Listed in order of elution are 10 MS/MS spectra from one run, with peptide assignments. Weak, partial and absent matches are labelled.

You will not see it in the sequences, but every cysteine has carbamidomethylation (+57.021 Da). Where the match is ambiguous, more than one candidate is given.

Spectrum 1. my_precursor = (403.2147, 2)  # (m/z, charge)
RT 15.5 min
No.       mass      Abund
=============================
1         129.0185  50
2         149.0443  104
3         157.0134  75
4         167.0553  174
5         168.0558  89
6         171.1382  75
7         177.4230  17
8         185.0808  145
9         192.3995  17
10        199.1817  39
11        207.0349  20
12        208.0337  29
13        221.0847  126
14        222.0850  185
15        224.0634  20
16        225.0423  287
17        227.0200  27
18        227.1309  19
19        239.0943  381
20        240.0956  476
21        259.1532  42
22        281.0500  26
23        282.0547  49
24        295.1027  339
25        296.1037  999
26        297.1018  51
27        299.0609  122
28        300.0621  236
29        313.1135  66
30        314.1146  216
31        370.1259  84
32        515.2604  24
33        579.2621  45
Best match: not identified

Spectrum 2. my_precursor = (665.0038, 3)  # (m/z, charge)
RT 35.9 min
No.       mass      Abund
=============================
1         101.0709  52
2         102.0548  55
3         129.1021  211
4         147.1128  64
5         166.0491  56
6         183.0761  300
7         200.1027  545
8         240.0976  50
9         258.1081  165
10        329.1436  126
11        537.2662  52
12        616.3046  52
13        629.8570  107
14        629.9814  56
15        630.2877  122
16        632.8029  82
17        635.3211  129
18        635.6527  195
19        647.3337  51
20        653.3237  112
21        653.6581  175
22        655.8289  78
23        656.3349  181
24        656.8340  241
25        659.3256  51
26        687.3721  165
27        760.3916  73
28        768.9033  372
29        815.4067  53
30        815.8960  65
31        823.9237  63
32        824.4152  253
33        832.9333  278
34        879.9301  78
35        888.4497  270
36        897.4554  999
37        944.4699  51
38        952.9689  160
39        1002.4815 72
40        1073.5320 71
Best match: no reliable match

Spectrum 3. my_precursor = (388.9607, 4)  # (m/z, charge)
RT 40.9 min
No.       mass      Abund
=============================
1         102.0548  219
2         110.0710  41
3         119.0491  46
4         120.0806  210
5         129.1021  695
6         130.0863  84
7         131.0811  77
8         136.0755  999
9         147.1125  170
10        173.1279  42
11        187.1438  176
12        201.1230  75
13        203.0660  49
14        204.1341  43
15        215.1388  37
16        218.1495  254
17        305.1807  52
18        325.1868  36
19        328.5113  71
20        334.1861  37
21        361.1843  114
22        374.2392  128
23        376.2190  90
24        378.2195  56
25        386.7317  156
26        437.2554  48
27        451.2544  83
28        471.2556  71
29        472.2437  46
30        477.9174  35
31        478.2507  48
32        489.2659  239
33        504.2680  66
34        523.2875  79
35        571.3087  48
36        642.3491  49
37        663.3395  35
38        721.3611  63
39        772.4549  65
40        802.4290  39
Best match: no reliable match

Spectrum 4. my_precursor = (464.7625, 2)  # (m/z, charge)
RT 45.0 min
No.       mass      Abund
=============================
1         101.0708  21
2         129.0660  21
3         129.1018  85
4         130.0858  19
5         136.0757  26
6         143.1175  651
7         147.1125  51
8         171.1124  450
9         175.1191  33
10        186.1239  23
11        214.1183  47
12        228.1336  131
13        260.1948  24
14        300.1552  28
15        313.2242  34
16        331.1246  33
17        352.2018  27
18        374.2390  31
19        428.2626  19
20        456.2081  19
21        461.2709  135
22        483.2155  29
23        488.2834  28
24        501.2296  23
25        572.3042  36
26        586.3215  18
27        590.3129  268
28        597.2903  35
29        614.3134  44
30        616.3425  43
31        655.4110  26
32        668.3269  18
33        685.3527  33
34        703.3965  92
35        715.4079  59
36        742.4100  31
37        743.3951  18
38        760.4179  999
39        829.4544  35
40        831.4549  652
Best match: VNVQEAIR
Chance of being right: 85%
Fragment assignments: y(1) at 175.1191; y(4) at 488.2834; y(5) at 616.3425; y(6) at 715.4079; y(7) at 829.4544; b(2) at 214.1183; a(2) at 186.1239; imm. Q at 101.0708

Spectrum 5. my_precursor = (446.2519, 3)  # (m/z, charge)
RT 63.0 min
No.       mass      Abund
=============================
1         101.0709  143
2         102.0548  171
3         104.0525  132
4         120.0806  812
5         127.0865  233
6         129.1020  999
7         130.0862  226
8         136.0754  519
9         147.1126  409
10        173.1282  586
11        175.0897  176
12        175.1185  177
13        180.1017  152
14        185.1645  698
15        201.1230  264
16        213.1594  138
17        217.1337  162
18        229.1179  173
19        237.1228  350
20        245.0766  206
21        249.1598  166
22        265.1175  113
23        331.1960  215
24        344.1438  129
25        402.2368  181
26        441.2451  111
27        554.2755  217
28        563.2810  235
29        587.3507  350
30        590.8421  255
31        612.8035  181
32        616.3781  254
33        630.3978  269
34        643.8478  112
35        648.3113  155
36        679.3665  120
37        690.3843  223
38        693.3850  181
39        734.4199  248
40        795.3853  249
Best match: unknown

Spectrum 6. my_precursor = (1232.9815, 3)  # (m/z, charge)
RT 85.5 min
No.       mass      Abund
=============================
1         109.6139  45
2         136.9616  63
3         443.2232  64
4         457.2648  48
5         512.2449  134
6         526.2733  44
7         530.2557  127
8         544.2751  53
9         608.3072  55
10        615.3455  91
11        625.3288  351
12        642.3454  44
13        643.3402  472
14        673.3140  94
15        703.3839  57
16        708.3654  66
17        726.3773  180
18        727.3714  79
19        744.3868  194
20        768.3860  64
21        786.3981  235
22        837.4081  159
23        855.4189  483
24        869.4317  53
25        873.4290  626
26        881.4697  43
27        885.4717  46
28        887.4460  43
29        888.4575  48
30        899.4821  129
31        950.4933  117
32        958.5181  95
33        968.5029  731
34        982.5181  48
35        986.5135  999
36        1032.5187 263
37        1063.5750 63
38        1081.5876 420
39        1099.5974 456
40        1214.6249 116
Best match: unassigned

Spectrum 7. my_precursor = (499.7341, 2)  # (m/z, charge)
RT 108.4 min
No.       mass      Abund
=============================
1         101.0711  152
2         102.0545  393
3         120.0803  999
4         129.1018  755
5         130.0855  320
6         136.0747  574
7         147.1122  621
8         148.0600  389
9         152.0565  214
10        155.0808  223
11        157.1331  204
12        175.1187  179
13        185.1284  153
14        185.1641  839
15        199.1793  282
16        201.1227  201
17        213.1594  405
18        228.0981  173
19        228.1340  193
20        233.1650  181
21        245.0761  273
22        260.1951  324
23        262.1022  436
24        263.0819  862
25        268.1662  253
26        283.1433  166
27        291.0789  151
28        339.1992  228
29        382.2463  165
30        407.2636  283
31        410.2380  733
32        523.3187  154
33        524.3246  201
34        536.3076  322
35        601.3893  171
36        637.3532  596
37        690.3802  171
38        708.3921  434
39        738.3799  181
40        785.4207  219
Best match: unassigned

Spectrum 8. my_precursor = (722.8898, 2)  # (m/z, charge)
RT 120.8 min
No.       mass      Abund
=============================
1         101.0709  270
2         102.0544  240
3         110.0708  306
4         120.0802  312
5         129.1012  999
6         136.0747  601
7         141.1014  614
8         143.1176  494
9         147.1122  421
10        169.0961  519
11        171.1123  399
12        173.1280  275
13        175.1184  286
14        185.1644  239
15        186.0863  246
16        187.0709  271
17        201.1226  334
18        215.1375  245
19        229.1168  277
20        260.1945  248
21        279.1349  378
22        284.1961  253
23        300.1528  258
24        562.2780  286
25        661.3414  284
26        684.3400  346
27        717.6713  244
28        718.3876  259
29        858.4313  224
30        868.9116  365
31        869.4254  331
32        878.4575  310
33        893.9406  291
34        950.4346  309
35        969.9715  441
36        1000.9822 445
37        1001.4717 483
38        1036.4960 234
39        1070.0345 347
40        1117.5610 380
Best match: unknown

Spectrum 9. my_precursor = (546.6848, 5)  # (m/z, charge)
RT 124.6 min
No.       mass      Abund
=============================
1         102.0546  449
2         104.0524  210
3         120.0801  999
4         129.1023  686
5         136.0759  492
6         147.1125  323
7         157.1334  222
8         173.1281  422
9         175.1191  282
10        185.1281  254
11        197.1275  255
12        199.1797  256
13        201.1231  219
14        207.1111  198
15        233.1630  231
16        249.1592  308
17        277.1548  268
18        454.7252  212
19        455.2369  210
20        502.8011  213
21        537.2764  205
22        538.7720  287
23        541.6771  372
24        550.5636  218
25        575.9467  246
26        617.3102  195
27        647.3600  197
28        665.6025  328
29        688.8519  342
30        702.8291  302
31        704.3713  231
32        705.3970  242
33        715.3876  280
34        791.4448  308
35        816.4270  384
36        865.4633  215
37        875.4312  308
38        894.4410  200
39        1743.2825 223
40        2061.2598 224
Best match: unidentified

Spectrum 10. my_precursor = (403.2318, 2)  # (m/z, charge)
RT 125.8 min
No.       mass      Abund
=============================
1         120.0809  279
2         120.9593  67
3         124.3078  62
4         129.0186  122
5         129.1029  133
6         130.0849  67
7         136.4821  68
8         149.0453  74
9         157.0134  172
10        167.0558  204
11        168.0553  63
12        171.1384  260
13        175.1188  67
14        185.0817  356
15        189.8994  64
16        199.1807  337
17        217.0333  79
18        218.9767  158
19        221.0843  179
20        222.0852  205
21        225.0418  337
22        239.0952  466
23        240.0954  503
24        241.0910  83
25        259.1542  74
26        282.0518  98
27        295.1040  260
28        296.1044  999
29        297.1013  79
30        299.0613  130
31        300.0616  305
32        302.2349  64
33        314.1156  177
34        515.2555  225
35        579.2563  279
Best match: unidentified

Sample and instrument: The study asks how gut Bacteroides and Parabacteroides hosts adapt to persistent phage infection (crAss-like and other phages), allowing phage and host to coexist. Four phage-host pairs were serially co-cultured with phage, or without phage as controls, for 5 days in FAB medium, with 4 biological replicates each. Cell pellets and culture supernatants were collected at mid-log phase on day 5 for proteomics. Proteolysis: trypsin. Acquired on Orbitrap Exploris 480 with HCD.